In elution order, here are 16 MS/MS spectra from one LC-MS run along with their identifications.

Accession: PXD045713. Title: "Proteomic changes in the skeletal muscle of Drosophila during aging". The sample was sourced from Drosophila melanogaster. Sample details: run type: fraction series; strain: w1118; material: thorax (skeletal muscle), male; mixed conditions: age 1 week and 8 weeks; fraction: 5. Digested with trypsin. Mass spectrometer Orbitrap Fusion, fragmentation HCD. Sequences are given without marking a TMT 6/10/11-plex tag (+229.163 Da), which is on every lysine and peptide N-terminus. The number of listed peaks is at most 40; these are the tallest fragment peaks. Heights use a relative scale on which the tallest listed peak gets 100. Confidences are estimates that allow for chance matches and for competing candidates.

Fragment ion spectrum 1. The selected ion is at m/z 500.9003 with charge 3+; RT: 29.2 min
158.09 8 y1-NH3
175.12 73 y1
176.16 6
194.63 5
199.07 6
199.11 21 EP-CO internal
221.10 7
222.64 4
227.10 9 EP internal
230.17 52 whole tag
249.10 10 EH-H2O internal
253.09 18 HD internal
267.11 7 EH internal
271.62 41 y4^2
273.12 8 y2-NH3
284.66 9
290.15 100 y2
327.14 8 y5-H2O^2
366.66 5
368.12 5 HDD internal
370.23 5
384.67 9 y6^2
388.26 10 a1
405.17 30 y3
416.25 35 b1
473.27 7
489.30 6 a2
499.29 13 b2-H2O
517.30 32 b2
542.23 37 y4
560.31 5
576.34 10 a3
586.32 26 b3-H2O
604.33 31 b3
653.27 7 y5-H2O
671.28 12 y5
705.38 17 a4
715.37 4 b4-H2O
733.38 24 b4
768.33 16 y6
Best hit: WTSEPEHDDR 99%
Mass error: -3.5 ppm; Matched intensity: 92%; Bond coverage: 9 of 9

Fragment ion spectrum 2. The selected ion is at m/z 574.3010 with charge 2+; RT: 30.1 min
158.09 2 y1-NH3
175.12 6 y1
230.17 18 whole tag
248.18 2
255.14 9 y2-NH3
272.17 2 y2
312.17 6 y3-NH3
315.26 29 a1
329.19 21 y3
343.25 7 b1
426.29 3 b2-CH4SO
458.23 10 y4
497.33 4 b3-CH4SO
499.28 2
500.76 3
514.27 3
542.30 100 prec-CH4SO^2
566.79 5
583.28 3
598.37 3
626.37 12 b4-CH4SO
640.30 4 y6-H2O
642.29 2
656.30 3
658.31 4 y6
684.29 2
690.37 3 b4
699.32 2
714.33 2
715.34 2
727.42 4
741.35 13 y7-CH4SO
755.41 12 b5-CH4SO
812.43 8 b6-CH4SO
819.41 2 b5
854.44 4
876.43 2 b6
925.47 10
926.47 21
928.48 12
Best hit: IM[Oxidation]AEEGPR 99%
Mass error: -2.7 ppm; Matched intensity: 76%; Bond coverage: 6 of 7

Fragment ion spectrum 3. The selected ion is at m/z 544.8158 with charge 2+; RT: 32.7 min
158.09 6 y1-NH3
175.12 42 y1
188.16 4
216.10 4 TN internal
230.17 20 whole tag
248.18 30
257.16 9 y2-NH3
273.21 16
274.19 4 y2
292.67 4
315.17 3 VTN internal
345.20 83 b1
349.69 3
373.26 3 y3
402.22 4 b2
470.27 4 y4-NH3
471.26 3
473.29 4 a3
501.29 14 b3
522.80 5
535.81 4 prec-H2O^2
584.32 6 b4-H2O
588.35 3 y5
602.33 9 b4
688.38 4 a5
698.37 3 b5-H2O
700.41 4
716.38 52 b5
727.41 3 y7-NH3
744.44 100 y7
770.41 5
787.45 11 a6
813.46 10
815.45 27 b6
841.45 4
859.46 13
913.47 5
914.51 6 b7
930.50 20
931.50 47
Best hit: DGVTNVVR 99%
Mass error: -1.7 ppm; Matched intensity: 71%; Bond coverage: 7 of 7

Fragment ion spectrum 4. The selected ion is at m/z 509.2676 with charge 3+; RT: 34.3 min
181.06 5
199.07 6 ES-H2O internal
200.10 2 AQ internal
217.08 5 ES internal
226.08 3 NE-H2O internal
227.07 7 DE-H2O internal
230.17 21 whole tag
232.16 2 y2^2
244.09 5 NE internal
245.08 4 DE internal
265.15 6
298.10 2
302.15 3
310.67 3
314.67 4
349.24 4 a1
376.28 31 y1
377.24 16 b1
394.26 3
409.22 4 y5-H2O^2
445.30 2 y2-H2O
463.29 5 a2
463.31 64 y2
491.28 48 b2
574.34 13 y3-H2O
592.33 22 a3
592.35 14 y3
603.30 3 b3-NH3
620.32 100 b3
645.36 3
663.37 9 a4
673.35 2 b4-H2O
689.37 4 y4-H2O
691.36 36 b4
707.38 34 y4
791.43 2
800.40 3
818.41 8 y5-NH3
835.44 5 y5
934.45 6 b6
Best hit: FNEAQDESK 99%
Mass error: -1.1 ppm; Matched intensity: 93%; Bond coverage: 8 of 8

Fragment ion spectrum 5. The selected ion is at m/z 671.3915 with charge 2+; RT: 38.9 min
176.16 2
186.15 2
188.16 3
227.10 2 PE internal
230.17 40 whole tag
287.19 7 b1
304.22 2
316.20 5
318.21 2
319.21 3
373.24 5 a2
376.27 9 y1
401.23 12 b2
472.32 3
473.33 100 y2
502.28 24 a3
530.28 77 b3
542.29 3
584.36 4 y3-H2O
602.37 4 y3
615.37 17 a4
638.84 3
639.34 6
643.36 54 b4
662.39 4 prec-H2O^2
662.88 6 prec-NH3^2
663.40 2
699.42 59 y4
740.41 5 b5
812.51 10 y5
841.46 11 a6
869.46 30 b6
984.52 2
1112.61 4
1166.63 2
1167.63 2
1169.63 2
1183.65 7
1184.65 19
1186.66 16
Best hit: GNELPEPK 99%
Mass error: -1.6 ppm; Matched intensity: 84%; Bond coverage: 7 of 7

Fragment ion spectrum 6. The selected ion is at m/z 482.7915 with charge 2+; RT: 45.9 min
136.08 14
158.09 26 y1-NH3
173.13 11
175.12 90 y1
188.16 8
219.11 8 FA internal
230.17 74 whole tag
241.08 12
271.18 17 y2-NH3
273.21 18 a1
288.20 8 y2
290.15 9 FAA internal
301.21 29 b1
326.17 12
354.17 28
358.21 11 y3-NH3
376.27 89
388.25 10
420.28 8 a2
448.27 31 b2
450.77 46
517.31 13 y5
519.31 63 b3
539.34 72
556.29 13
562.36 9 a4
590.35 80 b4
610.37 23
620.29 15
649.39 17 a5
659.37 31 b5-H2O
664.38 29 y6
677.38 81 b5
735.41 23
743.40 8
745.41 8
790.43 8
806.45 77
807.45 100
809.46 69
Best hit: AFAASLR 99%
Mass error: -2.1 ppm; Matched intensity: 50%; Bond coverage: 6 of 6

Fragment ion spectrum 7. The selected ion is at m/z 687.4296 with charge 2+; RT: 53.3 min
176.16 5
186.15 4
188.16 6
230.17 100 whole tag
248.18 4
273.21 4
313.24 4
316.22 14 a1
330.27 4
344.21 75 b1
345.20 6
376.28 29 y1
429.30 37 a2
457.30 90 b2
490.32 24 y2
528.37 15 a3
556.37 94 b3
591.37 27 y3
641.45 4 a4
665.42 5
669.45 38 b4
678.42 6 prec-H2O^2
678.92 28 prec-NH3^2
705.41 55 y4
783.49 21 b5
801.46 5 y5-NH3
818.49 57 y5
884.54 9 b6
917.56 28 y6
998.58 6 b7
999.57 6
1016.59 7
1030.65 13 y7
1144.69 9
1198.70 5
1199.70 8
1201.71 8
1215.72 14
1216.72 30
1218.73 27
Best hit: NLVINTNK 99%
Mass error: +0.2 ppm; Matched intensity: 83%; Bond coverage: 7 of 7

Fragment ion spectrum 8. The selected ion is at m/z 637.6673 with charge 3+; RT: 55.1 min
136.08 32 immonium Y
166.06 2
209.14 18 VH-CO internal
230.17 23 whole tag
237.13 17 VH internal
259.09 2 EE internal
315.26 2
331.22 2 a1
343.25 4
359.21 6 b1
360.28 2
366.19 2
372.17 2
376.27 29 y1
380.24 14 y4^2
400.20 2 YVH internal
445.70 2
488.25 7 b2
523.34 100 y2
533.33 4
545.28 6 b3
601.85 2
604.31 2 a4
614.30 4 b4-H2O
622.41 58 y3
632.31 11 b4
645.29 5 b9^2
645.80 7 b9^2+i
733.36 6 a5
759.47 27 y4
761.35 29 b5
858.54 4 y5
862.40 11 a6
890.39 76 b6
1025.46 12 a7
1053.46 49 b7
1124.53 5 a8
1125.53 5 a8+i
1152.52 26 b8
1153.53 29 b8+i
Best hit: EEGSEEYVHVFK 99%
Mass error: -1.4 ppm; Matched intensity: 96%; Bond coverage: 11 of 11

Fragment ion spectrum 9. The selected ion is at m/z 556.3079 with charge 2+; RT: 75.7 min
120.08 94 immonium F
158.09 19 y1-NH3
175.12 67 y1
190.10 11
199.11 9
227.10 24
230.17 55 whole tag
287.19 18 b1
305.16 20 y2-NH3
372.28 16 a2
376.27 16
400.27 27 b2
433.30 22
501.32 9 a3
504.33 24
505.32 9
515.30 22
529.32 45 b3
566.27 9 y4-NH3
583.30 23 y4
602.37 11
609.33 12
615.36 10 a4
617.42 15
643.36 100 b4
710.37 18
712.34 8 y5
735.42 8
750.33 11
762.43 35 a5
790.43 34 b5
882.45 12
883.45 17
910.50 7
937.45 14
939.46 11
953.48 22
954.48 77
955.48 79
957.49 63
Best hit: GIENFFR 99%
Mass error: -1.1 ppm; Matched intensity: 53%; Bond coverage: 6 of 6

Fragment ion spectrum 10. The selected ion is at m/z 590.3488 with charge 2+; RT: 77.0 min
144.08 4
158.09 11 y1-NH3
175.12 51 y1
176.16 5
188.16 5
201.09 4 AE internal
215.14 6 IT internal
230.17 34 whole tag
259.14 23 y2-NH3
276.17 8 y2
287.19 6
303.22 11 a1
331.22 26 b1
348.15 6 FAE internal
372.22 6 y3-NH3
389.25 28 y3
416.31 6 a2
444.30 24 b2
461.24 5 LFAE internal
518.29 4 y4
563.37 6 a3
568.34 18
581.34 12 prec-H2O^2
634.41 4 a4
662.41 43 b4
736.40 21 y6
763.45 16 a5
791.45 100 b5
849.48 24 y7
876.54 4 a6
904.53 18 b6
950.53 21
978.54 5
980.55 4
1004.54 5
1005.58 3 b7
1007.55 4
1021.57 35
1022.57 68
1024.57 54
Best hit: TLFAEITR 99%
Mass error: -2.7 ppm; Matched intensity: 68%; Bond coverage: 6 of 7

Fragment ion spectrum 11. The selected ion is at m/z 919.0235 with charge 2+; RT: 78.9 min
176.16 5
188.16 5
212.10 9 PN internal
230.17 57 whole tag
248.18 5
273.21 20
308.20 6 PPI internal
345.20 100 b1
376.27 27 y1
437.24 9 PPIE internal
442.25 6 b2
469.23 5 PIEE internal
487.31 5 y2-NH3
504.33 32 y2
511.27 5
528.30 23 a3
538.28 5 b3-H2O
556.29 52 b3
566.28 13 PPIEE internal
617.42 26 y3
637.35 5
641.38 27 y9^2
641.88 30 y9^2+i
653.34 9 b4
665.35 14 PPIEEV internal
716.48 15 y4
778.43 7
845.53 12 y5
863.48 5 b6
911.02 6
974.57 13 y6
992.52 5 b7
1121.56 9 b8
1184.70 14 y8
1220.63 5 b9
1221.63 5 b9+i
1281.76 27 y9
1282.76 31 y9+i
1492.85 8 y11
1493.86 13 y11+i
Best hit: DPNPPIEEVIQK 99%
Mass error: -4.0 ppm; Matched intensity: 92%; Bond coverage: 10 of 11

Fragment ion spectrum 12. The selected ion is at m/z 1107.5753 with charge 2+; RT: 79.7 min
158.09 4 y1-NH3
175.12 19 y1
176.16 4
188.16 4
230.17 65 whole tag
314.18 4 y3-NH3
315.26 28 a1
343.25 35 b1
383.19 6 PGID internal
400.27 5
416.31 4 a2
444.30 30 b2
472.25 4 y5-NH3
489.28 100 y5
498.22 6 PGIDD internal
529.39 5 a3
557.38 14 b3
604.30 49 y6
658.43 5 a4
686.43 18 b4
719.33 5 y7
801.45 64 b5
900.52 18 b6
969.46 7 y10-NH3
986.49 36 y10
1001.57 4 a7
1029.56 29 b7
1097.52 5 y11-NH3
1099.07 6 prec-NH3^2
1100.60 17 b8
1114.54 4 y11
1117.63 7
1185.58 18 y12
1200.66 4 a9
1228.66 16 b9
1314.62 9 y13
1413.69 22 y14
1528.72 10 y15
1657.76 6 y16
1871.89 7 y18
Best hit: ITLEDVEAQPGIDDGTGVR 99%
Mass error: -0.8 ppm; Matched intensity: 97%; Bond coverage: 13 of 18

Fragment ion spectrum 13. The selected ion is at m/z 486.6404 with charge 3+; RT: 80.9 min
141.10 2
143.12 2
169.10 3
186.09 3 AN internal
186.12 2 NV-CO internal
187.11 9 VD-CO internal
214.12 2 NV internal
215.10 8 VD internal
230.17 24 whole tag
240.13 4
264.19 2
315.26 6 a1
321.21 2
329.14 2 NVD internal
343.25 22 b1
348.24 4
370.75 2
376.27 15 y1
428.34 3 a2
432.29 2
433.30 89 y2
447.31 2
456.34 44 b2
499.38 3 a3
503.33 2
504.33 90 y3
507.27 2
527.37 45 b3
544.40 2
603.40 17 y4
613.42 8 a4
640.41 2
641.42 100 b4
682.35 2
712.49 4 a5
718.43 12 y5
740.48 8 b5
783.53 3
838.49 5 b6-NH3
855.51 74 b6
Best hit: LLANVDVAGK 99%
Mass error: -1.7 ppm; Matched intensity: 94%; Bond coverage: 9 of 9

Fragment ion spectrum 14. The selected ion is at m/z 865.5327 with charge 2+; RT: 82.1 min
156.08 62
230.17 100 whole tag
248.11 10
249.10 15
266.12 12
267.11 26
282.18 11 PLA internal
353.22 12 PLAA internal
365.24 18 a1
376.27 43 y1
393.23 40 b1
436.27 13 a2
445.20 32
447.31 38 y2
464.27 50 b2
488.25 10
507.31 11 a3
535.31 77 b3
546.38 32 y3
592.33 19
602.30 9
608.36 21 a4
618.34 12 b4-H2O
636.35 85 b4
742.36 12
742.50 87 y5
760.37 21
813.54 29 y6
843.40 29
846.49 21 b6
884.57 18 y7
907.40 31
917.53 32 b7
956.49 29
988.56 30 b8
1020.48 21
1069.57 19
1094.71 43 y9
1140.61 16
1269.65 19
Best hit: YAATPLAAPVVAK 99%
Mass error: -2.0 ppm; Matched intensity: 68%; Bond coverage: 10 of 12

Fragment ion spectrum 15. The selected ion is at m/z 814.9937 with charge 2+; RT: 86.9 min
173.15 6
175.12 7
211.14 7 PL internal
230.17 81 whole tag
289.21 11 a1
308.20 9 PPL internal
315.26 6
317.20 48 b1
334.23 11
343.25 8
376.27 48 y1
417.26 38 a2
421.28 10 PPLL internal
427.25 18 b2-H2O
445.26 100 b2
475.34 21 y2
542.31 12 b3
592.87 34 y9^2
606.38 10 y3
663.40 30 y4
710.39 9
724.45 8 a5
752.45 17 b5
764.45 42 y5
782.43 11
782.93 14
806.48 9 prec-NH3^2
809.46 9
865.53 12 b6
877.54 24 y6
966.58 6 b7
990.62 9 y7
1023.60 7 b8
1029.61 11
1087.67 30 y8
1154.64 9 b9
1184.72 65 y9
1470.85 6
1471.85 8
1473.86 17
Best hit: SQPPLLTGMVK 99%
Mass error: -0.5 ppm; Matched intensity: 85%; Bond coverage: 10 of 10

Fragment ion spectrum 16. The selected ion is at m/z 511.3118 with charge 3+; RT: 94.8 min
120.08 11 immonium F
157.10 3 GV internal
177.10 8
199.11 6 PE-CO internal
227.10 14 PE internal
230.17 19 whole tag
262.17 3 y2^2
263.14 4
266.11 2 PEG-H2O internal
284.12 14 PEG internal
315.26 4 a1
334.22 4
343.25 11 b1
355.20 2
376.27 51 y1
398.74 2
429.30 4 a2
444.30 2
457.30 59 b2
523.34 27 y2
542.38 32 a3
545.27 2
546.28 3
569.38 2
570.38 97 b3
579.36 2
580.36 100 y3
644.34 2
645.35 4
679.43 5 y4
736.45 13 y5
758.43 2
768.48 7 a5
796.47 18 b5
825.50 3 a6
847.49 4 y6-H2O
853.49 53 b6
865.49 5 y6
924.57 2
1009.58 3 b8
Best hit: LNLPEGVGFK 99%
Mass error: -2.6 ppm; Matched intensity: 93%; Bond coverage: 9 of 9